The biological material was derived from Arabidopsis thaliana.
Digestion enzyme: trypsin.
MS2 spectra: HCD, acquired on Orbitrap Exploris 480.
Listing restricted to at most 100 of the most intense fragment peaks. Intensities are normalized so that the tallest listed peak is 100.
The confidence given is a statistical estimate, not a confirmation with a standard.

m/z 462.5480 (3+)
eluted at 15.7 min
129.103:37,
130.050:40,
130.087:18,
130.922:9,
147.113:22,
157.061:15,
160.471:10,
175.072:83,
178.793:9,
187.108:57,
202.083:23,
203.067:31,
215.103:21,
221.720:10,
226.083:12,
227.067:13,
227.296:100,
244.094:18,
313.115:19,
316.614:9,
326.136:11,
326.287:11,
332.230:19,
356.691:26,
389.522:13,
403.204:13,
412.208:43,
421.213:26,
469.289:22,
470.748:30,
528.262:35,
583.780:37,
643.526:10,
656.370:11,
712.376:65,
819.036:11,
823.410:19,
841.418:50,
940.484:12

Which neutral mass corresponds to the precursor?
Evaluating 3 × (m/z − 1.00728) gives 1384.622 Da.

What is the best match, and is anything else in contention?
1. DSQDVEGGEHGKK	near certain, 99%

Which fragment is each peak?
129.103	y1-H2O+
130.087	y1-NH3+
147.113	y1+
175.072	a2+
187.108	int. DV-CO
203.067	b2+
215.103	int. DV
244.094	int. QD
313.115	b3-H2O+
332.230	y3+
356.691	y7++
412.208	y8-H2O++
421.213	y8++
469.289	y4+
470.748	y9++
528.262	y10++
583.780	y11-NH3++
712.376	y7+
823.410	y8-H2O+
841.418	y8+
940.484	y9+

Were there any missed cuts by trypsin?
1; cleavage was missed after K12.

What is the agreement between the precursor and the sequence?
Referenced to the computed m/z of 462.5479, the error is +0.2 ppm.

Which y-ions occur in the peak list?
y1, y3, y4, y7, y8, y9 and y10.

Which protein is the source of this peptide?
Jacalin-related lectin 33 (JAL33, O04311), residues 46 to 58 (shared; other genes: 1).